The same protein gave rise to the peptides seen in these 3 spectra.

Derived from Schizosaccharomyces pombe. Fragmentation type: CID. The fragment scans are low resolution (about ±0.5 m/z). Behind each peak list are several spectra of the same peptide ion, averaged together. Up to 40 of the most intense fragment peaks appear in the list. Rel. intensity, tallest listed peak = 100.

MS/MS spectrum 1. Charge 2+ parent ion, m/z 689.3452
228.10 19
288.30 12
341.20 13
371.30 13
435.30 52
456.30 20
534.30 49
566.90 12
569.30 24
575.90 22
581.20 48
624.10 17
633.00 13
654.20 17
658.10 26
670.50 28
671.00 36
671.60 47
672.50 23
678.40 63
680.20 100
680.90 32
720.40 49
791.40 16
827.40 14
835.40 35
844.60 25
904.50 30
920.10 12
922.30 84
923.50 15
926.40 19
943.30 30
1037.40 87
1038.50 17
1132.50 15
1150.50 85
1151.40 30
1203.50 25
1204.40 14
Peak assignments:
288.30: y2+
435.30: y3+
534.30: y4+
720.40: y5+
835.40: y6+
922.30: y7+
1037.40: y8+
1150.50: y9+
575.90: y9++
633.00: y10++
228.10: b2+
341.20: b3+
456.30: b4+
943.30: b8+
1203.50: b10+
1132.50: y9-H2O+
566.90: y9-H2O++
827.40: b7-NH3+
926.40: b8-NH3+
680.20: precursor-H2O++
1038.50: y8+ isotope
1151.40: y9+ isotope
1204.40: b10+ isotope
Proposed peptides:
#1 INLDSDWVM[Oxidation]IR: secure

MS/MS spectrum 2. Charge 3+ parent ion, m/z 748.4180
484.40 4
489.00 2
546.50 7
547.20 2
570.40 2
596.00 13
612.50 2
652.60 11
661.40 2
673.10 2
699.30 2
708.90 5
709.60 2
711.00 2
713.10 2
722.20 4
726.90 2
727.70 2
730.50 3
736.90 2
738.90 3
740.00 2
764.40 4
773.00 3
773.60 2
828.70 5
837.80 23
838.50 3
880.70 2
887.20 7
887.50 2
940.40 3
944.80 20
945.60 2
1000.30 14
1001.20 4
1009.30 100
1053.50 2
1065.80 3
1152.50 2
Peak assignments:
484.40: y4+
546.50: y9++
596.00: y10++
652.60: y11++
708.90: y12++
773.00: y13++
837.80: y14++
887.20: y15++
944.80: y16++
1009.30: y17++
1065.80: y18++
570.40: b5+
940.40: b8+
1053.50: b9+
1000.30: y17-H2O++
Proposed peptides:
#1 LIEDVEQLIVDNHLQPVLR: secure

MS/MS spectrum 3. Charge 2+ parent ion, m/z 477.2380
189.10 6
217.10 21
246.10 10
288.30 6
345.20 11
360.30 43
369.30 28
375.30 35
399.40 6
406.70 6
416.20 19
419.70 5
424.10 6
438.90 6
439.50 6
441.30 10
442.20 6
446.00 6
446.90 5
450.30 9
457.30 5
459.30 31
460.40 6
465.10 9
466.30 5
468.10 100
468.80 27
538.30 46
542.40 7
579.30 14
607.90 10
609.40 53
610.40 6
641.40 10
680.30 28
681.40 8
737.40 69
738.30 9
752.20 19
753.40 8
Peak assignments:
288.30: y2+
375.30: y3+
538.30: y4+
609.40: y5+
737.40: y6+
369.30: y6++
217.10: b2+
345.20: b3+
416.20: b4+
579.30: b5+
189.10: a2+
468.10: precursor-H2O++
610.40: y5+ isotope
738.30: y6+ isotope
Proposed peptides:
#1 SEQAYSLR: secure

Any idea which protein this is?
Vacuolar transporter chaperone complex subunit 2 (vtc2, O13718).

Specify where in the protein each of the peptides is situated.
SEQAYSLR (270-277), LIEDVEQLIVDNHLQPVLR (344-362), INLDSDWVMIR (380-390).

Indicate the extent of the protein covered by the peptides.
The coverage comes to 38 of 734 residues, or 5%.